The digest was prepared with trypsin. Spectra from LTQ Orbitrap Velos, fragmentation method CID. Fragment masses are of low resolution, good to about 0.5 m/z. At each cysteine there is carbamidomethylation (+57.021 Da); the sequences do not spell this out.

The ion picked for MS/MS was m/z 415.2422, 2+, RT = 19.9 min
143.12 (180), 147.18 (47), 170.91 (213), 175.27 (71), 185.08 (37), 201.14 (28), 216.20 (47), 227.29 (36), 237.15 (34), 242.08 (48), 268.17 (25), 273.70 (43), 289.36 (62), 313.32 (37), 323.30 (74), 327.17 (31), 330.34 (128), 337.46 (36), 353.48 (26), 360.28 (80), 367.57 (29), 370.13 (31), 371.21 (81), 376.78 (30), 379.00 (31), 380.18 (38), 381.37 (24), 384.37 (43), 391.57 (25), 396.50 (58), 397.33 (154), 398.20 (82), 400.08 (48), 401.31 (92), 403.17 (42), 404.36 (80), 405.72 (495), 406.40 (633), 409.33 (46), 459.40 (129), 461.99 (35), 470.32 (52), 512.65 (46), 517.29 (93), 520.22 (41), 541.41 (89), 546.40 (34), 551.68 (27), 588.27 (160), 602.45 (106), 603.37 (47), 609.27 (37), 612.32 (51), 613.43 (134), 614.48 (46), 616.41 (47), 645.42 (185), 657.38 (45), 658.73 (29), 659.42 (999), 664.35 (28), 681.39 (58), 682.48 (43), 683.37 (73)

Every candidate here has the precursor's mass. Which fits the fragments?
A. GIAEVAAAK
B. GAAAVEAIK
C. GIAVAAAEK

Option: A; peptide: GIAEVAAAK. Compare the matched b and y ions: 14 for A, 3 for B and 7 for C.

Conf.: almost certain, 99%
Assigned peaks:
* 147.18 = y1
* 289.36 = y3
* 360.28 = y4
* 459.40 = y5
* 588.27 = y6
* 659.42 = y7
* 330.34 = y7++
* 170.91 = b2
* 242.08 = b3
* 371.21 = b4
* 470.32 = b5
* 541.41 = b6
* 612.32 = b7
* 683.37 = b8
* 201.14 = y2-NH3
* 143.12 = a2
* 406.40 = prec-H2O++